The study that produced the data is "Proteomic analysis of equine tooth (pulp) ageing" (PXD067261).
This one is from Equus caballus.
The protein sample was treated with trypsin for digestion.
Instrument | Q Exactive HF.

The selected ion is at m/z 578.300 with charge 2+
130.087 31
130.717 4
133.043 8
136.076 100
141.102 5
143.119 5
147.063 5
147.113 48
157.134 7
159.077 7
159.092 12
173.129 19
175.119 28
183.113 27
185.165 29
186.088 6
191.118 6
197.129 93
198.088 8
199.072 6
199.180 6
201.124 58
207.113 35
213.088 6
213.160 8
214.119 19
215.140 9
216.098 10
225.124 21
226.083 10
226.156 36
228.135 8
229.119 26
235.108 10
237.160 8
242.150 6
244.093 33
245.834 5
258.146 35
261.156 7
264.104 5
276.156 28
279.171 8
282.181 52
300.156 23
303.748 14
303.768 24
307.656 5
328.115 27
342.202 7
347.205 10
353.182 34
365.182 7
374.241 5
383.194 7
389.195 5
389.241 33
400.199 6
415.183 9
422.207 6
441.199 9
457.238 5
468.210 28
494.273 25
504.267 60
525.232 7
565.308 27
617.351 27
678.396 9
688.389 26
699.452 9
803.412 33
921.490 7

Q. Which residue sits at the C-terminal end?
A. K = lysine.

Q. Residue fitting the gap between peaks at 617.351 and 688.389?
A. That is a gap of 71.038, so it matches alanine (A) (residue mass 71.037).

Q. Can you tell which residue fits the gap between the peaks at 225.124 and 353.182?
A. A residue mass of 128.059, that of glutamine (Q), matches the observed gap of 128.058.

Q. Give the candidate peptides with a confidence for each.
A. (pyro)-QIQDAIDLEK, very strong, 99%

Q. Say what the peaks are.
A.
* 130.087 = y1-NH3
* 147.113 = y1
* 197.129 = a2
* 207.113 = b2-H2O
* 225.124 = b2
* 258.146 = y2-H2O
* 276.156 = y2
* 300.156 = internal DAI
* 342.202 = internal IDL
* 353.182 = b3
* 389.241 = y3
* 415.183 = internal DAID
* 457.238 = y8-H2O++
* 468.210 = b4
* 504.267 = y4
* 617.351 = y5
* 688.389 = y6
* 803.412 = y7

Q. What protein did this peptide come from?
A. ATP synthase subunit b (ATP5PB, A0A9L0TAR1), residues 176 to 185 (shared; other genes: 2).

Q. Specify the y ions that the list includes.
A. y1, y2, y3, y4, y5, y6 and y7.

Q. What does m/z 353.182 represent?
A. The signal at m/z 353.182 is annotated b3: the first 3 residues (QIQ), charge 1+.